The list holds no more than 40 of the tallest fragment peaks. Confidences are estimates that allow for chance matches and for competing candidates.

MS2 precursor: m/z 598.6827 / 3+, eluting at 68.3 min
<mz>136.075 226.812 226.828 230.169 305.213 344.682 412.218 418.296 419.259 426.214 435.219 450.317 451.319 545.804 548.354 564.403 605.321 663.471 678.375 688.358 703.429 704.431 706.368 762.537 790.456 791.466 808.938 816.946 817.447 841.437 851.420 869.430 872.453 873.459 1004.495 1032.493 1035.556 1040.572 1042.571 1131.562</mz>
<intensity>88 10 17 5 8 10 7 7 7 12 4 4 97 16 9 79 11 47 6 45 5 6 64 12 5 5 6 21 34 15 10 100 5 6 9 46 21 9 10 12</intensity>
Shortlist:
- [TMTpro]-NEGTYYVVIK[TMTpro] (0.99)
Modified residues: a TMTpro tag on the N-terminus and a TMTpro tag on K10
Elemental formula: C71[13C]14H134N14[15N]4O23
Matched intensity: 74%
Observed mass: 1793.026 Da
Order not fixed by the main ion series: E2-G3
Fragment assignments:
- 136.075: imm(Y)
- 305.213: tag ion
- 419.259: b1
- 451.319: y1
- 564.403: y2
- 605.321: b3
- 663.471: y3
- 678.375: a4
- 688.358: b4-H2O
- 706.368: b4
- 762.537: y4
- 841.437: a5
- 851.420: b5-H2O
- 869.430: b5
- 1004.495: a6
- 1032.493: b6
- 1131.562: b7

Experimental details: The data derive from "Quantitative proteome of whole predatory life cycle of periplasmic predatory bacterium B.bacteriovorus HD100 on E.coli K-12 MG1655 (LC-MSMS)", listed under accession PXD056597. Origin (species): Bdellovibrio bacteriovorus HD100. Sample conditions: strain: HD100 and K-12 MG1655; material: cell pellet; genotype: wild type; medium: Ca/HEPES buffer. Protease for the digest: trypsin. Measured on Orbitrap Fusion Lumos.